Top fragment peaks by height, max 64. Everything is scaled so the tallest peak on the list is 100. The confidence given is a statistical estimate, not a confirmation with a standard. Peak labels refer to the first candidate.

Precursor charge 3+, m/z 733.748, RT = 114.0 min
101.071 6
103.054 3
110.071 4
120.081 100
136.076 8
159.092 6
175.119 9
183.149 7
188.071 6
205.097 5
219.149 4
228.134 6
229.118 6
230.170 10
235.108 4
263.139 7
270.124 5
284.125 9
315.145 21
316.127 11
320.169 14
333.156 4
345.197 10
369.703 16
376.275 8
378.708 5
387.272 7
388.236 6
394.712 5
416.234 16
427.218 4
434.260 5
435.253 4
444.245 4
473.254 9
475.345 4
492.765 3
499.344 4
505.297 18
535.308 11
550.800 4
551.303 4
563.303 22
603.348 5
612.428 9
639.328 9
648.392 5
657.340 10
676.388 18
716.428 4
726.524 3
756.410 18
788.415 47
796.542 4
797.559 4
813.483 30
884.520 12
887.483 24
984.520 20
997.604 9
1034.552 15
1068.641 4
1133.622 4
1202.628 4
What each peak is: 120.081 = immonium F, 813.483 = y7, 984.520 = b7, 756.410 = b5, 884.520 = y8, 230.170 = intact tag, 657.340 = b4, 639.328 = b4-H2O, 175.119 = y1, 473.254 = b2, 997.604 = y9, 387.272 = y3, 603.348 = y5, 427.218 = internal PITD, 1068.641 = y10, 716.428 = y6, 1202.628 = b9
First choice: [TMT6plex]-ENPSVIDFALAPITDLVR, secure
PTMs: a TMT 6/10/11-plex tag on the N-terminus | Molecular formula: C97[13C]4H164N23[15N]O30 | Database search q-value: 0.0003 | Protein match: Complement component C6 (C6, Q29RU4) | Protein positions: 478-495 | Taxon: Bos taurus

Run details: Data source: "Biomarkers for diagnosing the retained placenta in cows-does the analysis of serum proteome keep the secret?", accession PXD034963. Organism: Bos taurus. The digest was prepared with trypsin. What were the spectra measured on? Q Exactive.